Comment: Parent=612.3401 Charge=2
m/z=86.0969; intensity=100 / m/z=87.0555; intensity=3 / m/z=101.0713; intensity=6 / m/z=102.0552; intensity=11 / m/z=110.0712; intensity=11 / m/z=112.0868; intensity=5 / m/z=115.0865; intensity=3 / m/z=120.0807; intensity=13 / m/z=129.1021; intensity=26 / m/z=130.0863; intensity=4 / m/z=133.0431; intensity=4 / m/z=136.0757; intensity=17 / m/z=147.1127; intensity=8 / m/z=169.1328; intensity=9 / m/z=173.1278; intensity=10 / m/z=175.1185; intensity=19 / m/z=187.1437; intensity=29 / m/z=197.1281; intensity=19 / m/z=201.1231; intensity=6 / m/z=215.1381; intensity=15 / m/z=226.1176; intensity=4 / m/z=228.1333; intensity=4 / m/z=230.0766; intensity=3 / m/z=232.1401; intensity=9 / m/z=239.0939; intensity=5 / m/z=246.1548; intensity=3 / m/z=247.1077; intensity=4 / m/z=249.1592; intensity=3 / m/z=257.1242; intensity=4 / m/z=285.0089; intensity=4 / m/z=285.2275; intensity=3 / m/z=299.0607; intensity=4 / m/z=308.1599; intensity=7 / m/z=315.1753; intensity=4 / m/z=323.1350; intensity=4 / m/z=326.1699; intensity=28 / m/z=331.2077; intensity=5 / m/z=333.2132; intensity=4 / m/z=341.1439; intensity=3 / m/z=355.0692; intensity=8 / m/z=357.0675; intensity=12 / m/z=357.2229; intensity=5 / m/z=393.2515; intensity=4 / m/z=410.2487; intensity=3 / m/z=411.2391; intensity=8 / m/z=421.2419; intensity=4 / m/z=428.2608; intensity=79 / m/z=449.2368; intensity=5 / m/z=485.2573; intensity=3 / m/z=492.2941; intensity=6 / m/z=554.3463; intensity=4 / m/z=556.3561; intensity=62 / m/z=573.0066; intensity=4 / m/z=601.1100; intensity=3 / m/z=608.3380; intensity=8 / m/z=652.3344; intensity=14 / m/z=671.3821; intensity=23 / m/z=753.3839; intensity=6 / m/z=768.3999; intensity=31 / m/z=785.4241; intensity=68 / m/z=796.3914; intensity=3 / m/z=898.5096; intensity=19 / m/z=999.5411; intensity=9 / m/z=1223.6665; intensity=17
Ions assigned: 175.12 [y1 +R], 232.14 [y2 +G], 331.21 [y3 +V], 428.26 [y4 +P], 556.36 [y5 +K], 671.38 [y6 +D], 785.42 [y7 +N], 898.51 [y8 +I], 326.17 [b3 +(pyro)-QIT], 410.25 [y4-H2O], 768.40 [y7-NH3], 308.16 [b3-H2O], 421.24 [b4-H2O], 197.13 [a2], 1223.67 [p], 187.14 [internal IT-CO], 215.14 [internal IT], 228.13 [internal IN], 230.08 [internal ND], 86.10 [imm L/I], 87.06 [imm N], 101.07 [imm Q], 112.09 [imm R-NH3]
Sequence: (pyro)-QITINDKPVGR, 99%
Theoretical neutral mass: 1222.6670 Da
Error: -1.1 ppm
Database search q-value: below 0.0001

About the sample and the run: Species of origin: Schistosoma mansoni. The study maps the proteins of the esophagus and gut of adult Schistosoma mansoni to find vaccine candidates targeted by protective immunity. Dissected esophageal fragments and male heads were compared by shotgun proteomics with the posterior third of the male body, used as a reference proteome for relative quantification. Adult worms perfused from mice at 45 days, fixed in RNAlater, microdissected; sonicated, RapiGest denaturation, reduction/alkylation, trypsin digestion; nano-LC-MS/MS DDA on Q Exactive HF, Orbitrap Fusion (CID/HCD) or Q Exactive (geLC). Sample conditions: material: male head; time: adult, 45 days after mouse infection; sex: male. Enzyme: trypsin.